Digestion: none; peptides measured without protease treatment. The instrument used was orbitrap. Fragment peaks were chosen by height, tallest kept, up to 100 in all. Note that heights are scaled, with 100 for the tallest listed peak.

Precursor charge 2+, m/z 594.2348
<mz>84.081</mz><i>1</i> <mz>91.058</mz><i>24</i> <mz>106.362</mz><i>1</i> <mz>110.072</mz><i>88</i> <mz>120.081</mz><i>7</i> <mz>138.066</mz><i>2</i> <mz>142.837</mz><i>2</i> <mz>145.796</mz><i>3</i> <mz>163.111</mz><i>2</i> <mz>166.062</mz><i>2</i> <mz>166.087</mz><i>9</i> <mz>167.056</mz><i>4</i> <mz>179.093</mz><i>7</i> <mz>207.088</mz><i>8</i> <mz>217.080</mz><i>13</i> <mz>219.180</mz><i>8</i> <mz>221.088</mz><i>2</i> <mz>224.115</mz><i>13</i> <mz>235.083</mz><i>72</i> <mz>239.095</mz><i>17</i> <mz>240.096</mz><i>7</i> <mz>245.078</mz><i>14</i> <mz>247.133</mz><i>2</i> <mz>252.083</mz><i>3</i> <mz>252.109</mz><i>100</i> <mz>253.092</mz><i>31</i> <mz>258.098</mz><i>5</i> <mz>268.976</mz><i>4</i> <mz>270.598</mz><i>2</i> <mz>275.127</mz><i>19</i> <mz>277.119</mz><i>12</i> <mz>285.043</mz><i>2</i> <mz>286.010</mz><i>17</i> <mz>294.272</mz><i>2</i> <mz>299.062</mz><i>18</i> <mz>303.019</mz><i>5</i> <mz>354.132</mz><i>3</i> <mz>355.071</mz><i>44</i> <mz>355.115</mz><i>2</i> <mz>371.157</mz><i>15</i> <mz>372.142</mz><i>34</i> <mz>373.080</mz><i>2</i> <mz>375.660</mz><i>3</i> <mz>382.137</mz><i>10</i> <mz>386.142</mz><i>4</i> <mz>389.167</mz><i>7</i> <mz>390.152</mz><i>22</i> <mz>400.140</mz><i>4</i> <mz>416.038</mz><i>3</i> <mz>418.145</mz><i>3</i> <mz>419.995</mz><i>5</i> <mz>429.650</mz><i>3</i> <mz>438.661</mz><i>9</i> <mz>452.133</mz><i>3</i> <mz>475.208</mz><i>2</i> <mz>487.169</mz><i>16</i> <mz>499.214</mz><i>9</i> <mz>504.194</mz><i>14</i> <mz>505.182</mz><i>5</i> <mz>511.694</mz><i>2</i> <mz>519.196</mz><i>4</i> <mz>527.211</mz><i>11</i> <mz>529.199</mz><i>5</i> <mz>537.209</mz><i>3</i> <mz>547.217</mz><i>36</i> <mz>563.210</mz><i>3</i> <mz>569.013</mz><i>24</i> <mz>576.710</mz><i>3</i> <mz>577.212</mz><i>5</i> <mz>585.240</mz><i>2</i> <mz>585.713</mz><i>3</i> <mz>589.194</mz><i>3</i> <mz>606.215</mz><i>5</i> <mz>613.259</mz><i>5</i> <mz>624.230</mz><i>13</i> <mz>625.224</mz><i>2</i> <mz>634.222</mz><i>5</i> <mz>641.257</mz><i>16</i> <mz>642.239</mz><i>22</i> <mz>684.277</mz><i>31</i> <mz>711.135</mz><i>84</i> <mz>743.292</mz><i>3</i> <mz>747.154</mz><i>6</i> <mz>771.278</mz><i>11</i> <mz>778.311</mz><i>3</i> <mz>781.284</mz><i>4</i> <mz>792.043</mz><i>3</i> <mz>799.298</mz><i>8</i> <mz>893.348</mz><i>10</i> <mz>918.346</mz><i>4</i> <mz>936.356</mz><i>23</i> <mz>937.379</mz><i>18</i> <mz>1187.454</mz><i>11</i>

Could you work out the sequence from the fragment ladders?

The precursor, m/z 594.2348 with charge state 2+, has neutral mass 1186.455 Da.

y series | from C-terminus | start H2O + H+ (19.018):
y1 166.087: +147.069 = F
y ion 547.217: +381.130 = a gap, left open
y ion 684.277: +137.060 = H
y ion 799.298: +115.021 = D
y ion 936.356: +137.058 = H
From the last y ion to the intact peptide (MH+): 251.11 = perhaps H + N (order unknown)

b series, N-terminal residue first, counted from a proton (1.007):
b2 252.109: +251.102 = perhaps H + N (order unknown)
b3 389.167: +137.058 = H
b4 504.194: +115.027 = D
b5 641.257: +137.063 = H
b6 778.311: +137.054 = H
b7 893.348: +115.037 = D
Last b -> MH+ - H2O (whole peptide): 276.10 = perhaps E + F (order unknown)

b 893.348 plus y 166.087 differs from the neutral mass plus two protons by 129.03 = E

Sequence with mass gaps: [gap 251.102]HDHHDEF.

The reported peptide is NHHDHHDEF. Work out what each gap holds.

NH accounts for the 251.102 gap (calc. 251.102).
The peptide's calculated mass is 1186.454 Da.

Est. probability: 0.99
Matched peaks: 252.109: b2+; 110.072: immonium H; 235.083: b2-NH3+; 547.217: y4+; 372.142: b3-NH3+; 684.277: y5+; 253.092: internal HD; 936.356: y7+; 390.152: internal HHD; 275.127: internal HH; 487.169: b4-NH3+; 641.257: b5+; 371.157: b3-H2O+; 245.078: internal DE; 504.194: b4+; 224.115: a2+; 624.230: b5-NH3+; 217.080: internal DE-CO; 277.119: y2-H2O+; 527.211: internal HHDH; 1187.454: p+; 893.348: b7+; 382.137: internal HDE; 438.661: b7-NH3++; 166.087: y1+; 799.298: y6+; 389.167: b3+; 120.081: immonium F; 505.182: internal DHHD; 613.259: a5+; 529.199: y4-H2O+; 918.346: y7-H2O+; 519.196: internal HHDE; 781.284: y6-H2O+; 778.311: b6+; 537.209: y8++; 585.713: p-NH3++; 511.694: b8++